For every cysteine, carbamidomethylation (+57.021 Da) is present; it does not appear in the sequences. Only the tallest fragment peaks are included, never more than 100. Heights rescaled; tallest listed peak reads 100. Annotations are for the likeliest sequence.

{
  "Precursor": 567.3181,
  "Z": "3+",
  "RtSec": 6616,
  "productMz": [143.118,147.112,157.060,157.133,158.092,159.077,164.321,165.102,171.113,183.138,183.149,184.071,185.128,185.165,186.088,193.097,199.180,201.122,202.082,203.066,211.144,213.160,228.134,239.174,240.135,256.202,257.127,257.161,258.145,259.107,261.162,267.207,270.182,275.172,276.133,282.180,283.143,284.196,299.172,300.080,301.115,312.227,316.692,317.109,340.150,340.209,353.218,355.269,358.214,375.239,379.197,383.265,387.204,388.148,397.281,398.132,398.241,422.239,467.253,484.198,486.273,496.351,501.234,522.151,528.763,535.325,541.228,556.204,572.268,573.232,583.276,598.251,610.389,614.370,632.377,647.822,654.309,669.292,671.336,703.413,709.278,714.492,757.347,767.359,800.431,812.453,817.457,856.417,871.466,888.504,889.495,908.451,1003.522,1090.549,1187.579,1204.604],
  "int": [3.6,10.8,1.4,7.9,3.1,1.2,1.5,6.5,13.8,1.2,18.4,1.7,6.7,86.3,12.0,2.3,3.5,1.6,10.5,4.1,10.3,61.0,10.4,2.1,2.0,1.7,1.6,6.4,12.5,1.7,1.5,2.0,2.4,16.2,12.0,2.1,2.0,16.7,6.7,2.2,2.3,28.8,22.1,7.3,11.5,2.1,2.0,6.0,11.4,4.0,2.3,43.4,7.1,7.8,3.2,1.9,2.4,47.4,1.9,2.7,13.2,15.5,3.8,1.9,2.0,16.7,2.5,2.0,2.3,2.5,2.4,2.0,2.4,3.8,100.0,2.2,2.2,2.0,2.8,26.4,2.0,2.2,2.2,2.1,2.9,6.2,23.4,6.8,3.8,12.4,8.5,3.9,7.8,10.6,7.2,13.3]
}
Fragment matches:
147.112 y1 +K
275.172 y2 +Q
422.239 y3 +F
535.325 y4 +I
632.377 y5 +P
316.692 y5²⁺
703.413 y6 +A
817.457 y7 +N
888.504 y8 +A
1003.522 y9 +D
1090.549 y10 +S
1204.604 y11 +N
213.160 b2 +VI
312.227 b3 +V
383.265 b4 +A
496.351 b5 +I
610.389 b6 +N
812.453 b8 +SD
257.161 y2-H2O
258.145 y2-NH3
800.431 y7-NH3
871.466 y8-NH3
1187.579 y11-NH3
185.165 a2
355.269 a4
143.118 internal VA-CO
157.133 internal AI-CO
158.092 internal AN-CO
171.113 internal VA
183.149 internal PI-CO
184.071 internal NS-H2O
185.128 internal AI
186.088 internal AN
202.082 internal NS
203.066 internal SD
211.144 internal PI
228.134 internal IN
257.127 internal ANA
261.162 internal IF
276.133 internal FQ
282.180 internal API
283.143 internal NAP
284.196 internal IVA
299.172 internal AIN
301.115 internal DAN
317.109 internal NSD
358.214 internal PIF
388.148 internal NSDA
397.281 internal IVAI
398.241 internal VAIN
486.273 internal PIFQ
Candidate peptides: {"VIVAINSDANAPIFQK": 0.99}
Chemical formula: C77H126N20O23
Mass error: +1.2 ppm
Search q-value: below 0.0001
Source protein: Electron transfer flavoprotein subunit alpha (B9G79_00055, A0A1Z3N3L6)
Location: 281-296
Organism: Bdellovibrio bacteriovorus
Observed mass: 1698.932 Da

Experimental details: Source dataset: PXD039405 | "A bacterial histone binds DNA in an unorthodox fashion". Sample conditions: organism: Bdellovibrio bacteriovorus; material: cells; extract: whole cell extract; method: Q Exactive, HCD, 120 min gradient. Digestion was done with trypsin. Precursor fragmentation: HCD.